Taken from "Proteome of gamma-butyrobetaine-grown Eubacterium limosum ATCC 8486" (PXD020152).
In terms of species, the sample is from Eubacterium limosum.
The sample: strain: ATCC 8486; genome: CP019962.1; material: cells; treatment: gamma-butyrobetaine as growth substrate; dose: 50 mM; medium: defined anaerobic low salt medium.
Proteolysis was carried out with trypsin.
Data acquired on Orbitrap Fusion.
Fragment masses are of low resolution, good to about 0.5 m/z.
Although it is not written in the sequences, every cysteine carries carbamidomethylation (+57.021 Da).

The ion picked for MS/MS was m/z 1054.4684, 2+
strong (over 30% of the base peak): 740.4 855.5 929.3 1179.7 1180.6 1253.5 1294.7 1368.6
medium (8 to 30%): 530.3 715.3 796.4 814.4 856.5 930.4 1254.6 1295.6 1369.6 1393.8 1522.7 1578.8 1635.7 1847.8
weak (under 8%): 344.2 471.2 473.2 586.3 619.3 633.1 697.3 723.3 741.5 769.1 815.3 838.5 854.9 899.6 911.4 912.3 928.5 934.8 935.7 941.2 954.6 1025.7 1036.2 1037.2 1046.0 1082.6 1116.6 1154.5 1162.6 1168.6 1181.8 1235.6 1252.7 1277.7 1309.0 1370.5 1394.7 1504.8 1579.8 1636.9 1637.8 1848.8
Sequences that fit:
  YFCDEVDPQVDPLGPDNK, probability 0.99
Modifications: only the fixed ones; Theoretical neutral mass: 2106.9204 Da; Mass error: +0.9 ppm; Explained intensity: 91%; Backbone bonds with an ion: 13 of 17
Peak annotations: 471.2 [b3], 473.2 [y4], 530.3 [y5], 586.3 [b4], 697.3 [b5-H2O], 715.3 [b5], 723.3 [y7-NH3], 740.4 [y7], 741.5 [y7 isotope], 796.4 [b6-H2O], 814.4 [b6], 815.3 [b6 isotope], 838.5 [y8-NH3], 855.5 [y8], 856.5 [y8 isotope], 899.6 [y16²⁺], 911.4 [b7-H2O], 912.3 [b7-NH3], 929.3 [b7], 930.4 [b7 isotope], 954.6 [y9], 1082.6 [y10], 1154.5 [b9], 1162.6 [y11-NH3], 1179.7 [y11], 1180.6 [y11 isotope], 1235.6 [b10-H2O], 1253.5 [b10], 1254.6 [b10 isotope], 1277.7 [y12-NH3], 1294.7 [y12], 1295.6 [y12 isotope], 1368.6 [b11], 1369.6 [b11 isotope], 1393.8 [y13], 1394.7 [y13 isotope], 1504.8 [y14-H2O], 1522.7 [y14], 1578.8 [b13], 1579.8 [b13 isotope], 1635.7 [b14], 1636.9 [b14 isotope], 1637.8 [y15], 1847.8 [b16], 1848.8 [b16 isotope]